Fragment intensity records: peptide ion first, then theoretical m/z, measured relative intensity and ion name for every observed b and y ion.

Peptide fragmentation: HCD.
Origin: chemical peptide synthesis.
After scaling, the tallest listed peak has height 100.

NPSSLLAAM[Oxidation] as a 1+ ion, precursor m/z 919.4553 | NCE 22
166.053 [2] "y1"
212.103 [3] "b2"
237.090 [5] "y2"
299.135 [2] "b3"
308.127 [7] "y3"
386.167 [6] "b4"
421.212 [21] "y4"
499.251 [32] "b5"
534.296 [12] "y5"
612.335 [99] "b6"
621.328 [12] "y6"
683.372 [100] "b7"
708.360 [7] "y7"
754.409 [77] "b8"
805.412 [17] "y8"

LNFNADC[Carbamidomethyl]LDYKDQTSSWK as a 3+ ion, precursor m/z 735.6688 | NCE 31
147.113 [23] "y1"
228.134 [100] "b2"
333.192 [25] "y2"
375.203 [10] "b3"
420.224 [18] "y3"
490.246 [10] "y8^2"
507.256 [17] "y4"
560.283 [5] "b5"
571.777 [20] "y9^2"
608.304 [16] "y5"
629.291 [13] "y10^2"
675.310 [2] "b6"
685.833 [8] "y11^2"
765.848 [37] "y12^2"
823.362 [34] "y13^2"
849.875 [5] "b14^2"
851.389 [45] "y7"
858.880 [48] "y14^2"
915.902 [40] "y15^2"
979.484 [23] "y8"
989.436 [47] "y16^2"
1029.947 [6] "b17^2"
1046.458 [12] "y17^2"
1142.548 [27] "y9"
1257.575 [26] "y10"
1370.659 [10] "y11"
1530.689 [5] "y12"
1645.716 [5] "y13"
1716.753 [3] "y14"

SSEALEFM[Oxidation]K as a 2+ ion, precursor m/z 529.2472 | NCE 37
147.113 [35] "y1"
175.071 [91] "b2"
294.148 [99] "y2"
304.114 [40] "b3"
375.151 [24] "b4"
441.217 [100] "y3"
442.215 [17] "y7^2"
570.259 [62] "y4"
683.343 [44] "y5"
754.380 [45] "y6"
883.423 [12] "y7"
970.455 [2] "y8"

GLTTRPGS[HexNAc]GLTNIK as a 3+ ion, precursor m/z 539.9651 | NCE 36
147.113 [100] "y1"
171.113 [34] "b2"
260.197 [61] "y2"
272.160 [13] "b3"
374.240 [10] "y3"
529.309 [54] "b5"
623.344 [13] "y10^2"
683.383 [39] "b7"